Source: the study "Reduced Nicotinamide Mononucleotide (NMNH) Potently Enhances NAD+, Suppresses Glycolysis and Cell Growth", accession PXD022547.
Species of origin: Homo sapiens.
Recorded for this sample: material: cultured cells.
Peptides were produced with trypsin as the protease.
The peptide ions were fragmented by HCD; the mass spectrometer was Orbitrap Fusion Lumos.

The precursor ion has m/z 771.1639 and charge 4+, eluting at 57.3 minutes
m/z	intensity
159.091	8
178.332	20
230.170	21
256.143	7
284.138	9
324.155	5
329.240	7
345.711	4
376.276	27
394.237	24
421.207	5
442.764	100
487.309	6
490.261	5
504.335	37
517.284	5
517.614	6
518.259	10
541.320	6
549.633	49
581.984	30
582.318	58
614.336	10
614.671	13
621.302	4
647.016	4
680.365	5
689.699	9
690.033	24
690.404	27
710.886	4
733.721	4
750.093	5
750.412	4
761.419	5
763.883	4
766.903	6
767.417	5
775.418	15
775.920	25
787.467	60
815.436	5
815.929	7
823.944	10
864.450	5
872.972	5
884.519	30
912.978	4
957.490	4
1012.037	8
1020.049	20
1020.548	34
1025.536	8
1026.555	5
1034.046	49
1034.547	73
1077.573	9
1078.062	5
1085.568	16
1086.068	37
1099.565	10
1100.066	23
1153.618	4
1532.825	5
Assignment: [TMT6plex]-VPDRGGRPNEIEPPPPEMPPWQK[TMT6plex], probability 0.99
Molecular formula: C133[13C]8H219N35[15N]2O38S
Calculated monoisotopic mass: 3080.6272 Da
Explained intensity: 73%
Precursor neutral mass: 3080.626 Da
Residues the ladder does not order: P2-D3, R4-E12, P16-E17
Annotated peaks:
159.091	8	imm. W
178.332	20	?
230.170	21	whole tag
256.143	7	internal PW-CO
284.138	9	internal PW
324.155	5	internal EPP
329.240	7	b(1)
345.711	4	y(3)^2+
376.276	27	y(1)
394.237	24	y(4)^2+
421.207	5	internal EPPP
442.764	100	y(5)^2+
487.309	6	y(2)-NH3
490.261	5	?
504.335	37	y(2)
517.284	5	b(12)^3+
517.614	6	b(12)^3+ M+1
518.259	10	internal PPPPE
541.320	6	b(3)
549.633	49	b(13)^3+
581.984	30	b(14)^3+
582.318	58	b(14)^3+ M+1
614.336	10	b(15)^3+
614.671	13	b(15)^3+ M+1
621.302	4	?
647.016	4	?
680.365	5	?
689.699	9	b(17)^3+
690.033	24	?
690.404	27	?
710.886	4	?
733.721	4	?
750.093	5	?
750.412	4	?
761.419	5	?
763.883	4	?
766.903	6	?
767.417	5	?
775.418	15	b(12)^2+
775.920	25	b(12)^2+ M+1
787.467	60	y(4)
815.436	5	b(13)-NH3^2+
815.929	7	?
823.944	10	b(13)^2+
864.450	5	?
872.972	5	?
884.519	30	y(5)
912.978	4	?
957.490	4	?
1012.037	8	?
1020.049	20	?
1020.548	34	?
1025.536	8	b(17)-NH3^2+
1026.555	5	?
1034.046	49	b(17)^2+
1034.547	73	b(17)^2+ M+1
1077.573	9	?
1078.062	5	?
1085.568	16	?
1086.068	37	?
1099.565	10	b(18)^2+
1100.066	23	b(18)^2+ M+1
1153.618	4	?
1532.825	5	y(11)